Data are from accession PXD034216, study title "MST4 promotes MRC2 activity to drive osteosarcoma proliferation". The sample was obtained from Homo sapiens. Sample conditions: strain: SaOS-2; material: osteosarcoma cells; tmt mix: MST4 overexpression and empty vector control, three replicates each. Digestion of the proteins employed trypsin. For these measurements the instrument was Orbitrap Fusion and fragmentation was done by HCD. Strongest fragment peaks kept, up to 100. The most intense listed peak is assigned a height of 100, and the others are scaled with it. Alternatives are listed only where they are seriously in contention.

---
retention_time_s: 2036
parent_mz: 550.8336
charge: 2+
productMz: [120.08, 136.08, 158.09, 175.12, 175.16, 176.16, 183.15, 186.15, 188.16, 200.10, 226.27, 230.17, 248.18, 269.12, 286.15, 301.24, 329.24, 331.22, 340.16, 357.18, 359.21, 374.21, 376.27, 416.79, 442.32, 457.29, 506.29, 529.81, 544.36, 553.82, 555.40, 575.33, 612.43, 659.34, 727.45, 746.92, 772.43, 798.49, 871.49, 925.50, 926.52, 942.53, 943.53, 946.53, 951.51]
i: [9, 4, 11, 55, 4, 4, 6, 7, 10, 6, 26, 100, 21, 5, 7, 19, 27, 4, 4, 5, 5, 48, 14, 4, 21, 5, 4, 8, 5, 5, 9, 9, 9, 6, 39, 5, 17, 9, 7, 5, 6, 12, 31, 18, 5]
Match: (tmt)-VLLGDAQR
ID confidence: 0.99
Calculated mass: 1099.6552 Da | Precursor mass error: -2.4 ppm | Bonds covered: 7 of 7 | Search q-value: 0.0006
Annotated peaks: y1-NH3 = 158.09, y1 = 175.12, AQ internal = 200.10, whole tag = 230.17, y2-NH3 = 286.15, a1 = 301.24, b1 = 329.24, y3 = 374.21, b2 = 442.32, b3 = 555.40, b4 = 612.43, y6 = 659.34, b5 = 727.45, y7 = 772.43, b6 = 798.49